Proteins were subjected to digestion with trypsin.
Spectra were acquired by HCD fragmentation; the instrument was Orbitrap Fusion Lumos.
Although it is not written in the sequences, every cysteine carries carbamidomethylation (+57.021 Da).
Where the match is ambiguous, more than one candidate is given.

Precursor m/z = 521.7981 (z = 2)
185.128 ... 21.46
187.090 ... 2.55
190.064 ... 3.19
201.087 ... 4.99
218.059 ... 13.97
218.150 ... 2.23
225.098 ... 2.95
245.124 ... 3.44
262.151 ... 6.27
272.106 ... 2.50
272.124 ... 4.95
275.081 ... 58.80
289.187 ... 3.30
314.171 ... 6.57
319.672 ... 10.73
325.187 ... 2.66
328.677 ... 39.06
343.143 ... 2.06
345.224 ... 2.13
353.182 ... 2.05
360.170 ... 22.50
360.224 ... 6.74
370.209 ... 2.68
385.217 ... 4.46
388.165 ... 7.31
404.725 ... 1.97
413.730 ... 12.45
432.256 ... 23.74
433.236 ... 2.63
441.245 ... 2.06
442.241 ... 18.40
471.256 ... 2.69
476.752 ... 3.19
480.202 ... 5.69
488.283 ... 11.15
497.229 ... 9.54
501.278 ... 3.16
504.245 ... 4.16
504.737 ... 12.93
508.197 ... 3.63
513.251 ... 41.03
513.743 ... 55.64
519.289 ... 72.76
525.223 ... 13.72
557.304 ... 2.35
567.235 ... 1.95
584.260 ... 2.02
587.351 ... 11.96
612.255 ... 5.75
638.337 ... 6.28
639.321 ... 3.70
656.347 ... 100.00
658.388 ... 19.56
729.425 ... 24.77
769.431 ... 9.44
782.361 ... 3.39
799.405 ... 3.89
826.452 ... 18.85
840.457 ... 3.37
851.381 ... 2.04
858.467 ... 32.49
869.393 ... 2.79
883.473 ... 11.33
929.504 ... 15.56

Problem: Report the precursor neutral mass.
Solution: 1041.582 Da, obtained as 2 × (m/z − 1.00728).

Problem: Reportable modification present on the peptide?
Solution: Negative.

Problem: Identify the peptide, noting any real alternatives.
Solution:
#1 LAEAAVQAAAK (0.99)

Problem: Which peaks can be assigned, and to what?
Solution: b2 (185.128) | y2 (218.150) | y3 (289.187) | b3 (314.171) | y4 (360.224) | y5-NH3 (471.256) | y5 (488.283) | y6 (587.351) | y7 (658.388) | y8 (729.425) | y9-H2O (840.457) | y9 (858.467) | y10 (929.504)

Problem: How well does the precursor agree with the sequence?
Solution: Taking 521.7982 as the calculated m/z, the error equals -0.2 ppm.